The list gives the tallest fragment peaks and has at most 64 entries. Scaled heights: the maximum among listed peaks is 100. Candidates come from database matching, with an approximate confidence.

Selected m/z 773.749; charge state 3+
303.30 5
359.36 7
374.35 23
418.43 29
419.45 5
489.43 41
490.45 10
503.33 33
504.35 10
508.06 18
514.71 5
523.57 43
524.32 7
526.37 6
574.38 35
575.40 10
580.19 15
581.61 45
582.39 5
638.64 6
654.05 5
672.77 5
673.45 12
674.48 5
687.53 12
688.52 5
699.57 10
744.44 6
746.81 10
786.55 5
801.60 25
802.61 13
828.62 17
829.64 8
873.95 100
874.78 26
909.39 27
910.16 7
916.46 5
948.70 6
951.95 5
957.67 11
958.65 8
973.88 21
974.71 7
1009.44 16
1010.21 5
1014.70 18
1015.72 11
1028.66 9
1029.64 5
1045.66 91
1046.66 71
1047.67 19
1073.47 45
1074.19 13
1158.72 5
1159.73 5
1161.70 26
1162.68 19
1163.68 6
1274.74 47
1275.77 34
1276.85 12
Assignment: [iTRAQ8plex]-IAPLEEGM[Oxidation]LPFNLAEAQR (99%)
Elemental formula: C96[13C]7H167N26[15N]O31S
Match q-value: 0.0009
Protein match: Electrogenic aspartate/glutamate antiporter SLC25A13, mitochondrial (Slc25a13, F1LZW6)
Location: 293-310
Precursor neutral mass: 2318.225 Da
Order not fixed by the main ion series: P3-L4
Fragment annotation: 303.30 is y2; 374.35 is y3; 418.43 is b1; 419.45 is b1 isotope; 489.43 is b2; 490.45 is b2 isotope; 503.33 is y4; 504.35 is y4 isotope; 508.06 is b7++; 523.57 is y9++; 574.38 is y5; 575.40 is y5 isotope; 580.19 is y10++; 581.61 is b8++; 687.53 is y6; 688.52 is y6 isotope; 699.57 is b4; 746.81 is y13++; 801.60 is y7; 802.61 is y7 isotope; 828.62 is b5; 829.64 is b5 isotope; 873.95 is b13++; 909.39 is b14++; 948.70 is y8; 957.67 is b6; 958.65 is b6 isotope; 973.88 is b15++; 1009.44 is b16++; 1014.70 is b7; 1015.72 is b7 isotope; 1028.66 is y9-NH3; 1029.64 is y9-NH3 isotope; 1045.66 is y9; 1046.66 is y9 isotope; 1073.47 is b17++; 1158.72 is y10; 1161.70 is b8; 1162.68 is b8 isotope; 1274.74 is b9; 1275.77 is b9 isotope

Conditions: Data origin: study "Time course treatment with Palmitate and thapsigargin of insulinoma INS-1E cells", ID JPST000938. Derived from Rattus rattus. The sample: material: INS-1E insulinoma cells; strain: INS-1E. The proteins had been digested by trypsin. Recorded with CID fragmentation (instrument: LTQ Orbitrap Velos). MS2 resolution: low (0.5 m/z tolerance).